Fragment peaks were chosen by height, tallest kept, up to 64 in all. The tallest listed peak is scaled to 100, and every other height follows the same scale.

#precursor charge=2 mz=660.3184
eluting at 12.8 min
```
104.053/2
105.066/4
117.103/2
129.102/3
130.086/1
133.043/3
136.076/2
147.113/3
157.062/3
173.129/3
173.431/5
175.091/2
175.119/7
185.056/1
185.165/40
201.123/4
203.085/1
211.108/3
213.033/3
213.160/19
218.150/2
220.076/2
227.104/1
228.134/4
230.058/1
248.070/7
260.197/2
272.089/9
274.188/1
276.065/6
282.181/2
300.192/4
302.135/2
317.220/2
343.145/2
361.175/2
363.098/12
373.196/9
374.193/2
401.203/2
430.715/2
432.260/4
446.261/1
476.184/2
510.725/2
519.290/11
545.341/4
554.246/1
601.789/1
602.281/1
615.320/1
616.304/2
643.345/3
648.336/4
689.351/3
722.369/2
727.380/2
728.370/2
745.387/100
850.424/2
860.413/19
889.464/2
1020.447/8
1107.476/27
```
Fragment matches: 175.12 [y1 +R], 274.19 [y2 +V], 432.26 [y4 +GT], 519.29 [y5 +S], 648.34 [y6 +E], 745.39 [y7 +P], 373.20 [y7^2+], 860.41 [y8 +D], 430.72 [y8^2+], 1020.45 [y9 +C(+57.02)], 510.73 [y9^2+], 1107.48 [y10 +S], 554.25 [y10^2+], 213.16 [b2 +VL], 300.19 [b3 +S], 727.38 [y7-18], 282.18 [b3-18], 185.17 [a2], 173.13 [internal LS-28], 201.12 [internal LS], 220.08 [internal SC(+57.02)-28], 227.10 [internal PE], 230.06 [internal SC(+57.02)-18], 248.07 [internal SC(+57.02)], 276.07 [internal C(+57.02)D], 363.10 [internal SC(+57.02)D], 476.18 [internal LSC(+57.02)D], 133.04 [Imm-C(cam)]
Proposed peptides:
  VLSC(+57.02)DPESGTVR, probability 0.99
Modified residues: carbamidomethylation on C4
Calculated monoisotopic mass: 1318.6187 Da
Mass error: +2.7 ppm
Explained intensity: 78%
Backbone bonds with an ion: 9 of 11
Protein match: Pyruvate kinase (MAH20.13, Q9FNN1)
Precursor neutral mass: 1318.622 Da
Peptide ends: one end was not made by the enzyme
Stretches of unproven order: V1-L2, G9-T10

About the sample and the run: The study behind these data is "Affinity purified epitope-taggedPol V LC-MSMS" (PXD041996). Species of origin: Arabidopsis thaliana. The sample was digested using trypsin. These are HCD spectra acquired on Q Exactive.